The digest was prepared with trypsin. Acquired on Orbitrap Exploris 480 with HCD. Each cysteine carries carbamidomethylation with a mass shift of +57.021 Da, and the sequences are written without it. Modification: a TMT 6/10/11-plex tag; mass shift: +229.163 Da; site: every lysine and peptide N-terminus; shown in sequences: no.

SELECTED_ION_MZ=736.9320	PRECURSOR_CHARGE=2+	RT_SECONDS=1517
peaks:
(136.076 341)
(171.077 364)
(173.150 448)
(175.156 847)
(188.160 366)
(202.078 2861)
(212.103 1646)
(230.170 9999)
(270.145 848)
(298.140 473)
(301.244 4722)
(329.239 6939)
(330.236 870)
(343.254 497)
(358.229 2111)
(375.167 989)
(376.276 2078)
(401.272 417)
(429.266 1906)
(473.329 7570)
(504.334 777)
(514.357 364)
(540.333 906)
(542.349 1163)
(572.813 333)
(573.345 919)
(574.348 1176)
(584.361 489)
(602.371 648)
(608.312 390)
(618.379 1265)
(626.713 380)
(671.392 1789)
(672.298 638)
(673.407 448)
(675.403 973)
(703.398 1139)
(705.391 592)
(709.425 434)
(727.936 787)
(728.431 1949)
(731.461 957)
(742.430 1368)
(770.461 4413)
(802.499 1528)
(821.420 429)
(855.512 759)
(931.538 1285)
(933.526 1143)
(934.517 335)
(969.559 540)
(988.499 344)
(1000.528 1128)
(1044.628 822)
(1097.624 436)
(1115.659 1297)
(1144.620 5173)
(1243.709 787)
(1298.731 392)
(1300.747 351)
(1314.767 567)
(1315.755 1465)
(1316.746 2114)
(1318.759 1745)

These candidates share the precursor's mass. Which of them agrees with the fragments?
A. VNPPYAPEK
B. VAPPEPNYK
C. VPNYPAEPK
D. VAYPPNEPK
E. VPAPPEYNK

Select C (VPNYPAEPK). The matched b and y ions number 8 for A, 5 for B, 12 for C, 7 for D and 4 for E.

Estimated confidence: 0.99
Annotated peaks:
230.170  cleaved tag
473.329  y(2)
329.239  b(1)
1144.620  y(8)
301.244  a(1)
770.461  y(5)
376.276  y(1)
212.103  internal-PN
933.526  y(6)
703.398  b(4)
1000.528  b(7)
375.167  internal-PNY
675.403  a(4)
540.333  b(3)
602.371  y(3)
672.298  internal-PNYPAE
584.361  y(3)-18
298.140  internal-PAE
673.407  y(4)
136.076  imm Y
572.813  y(8)^2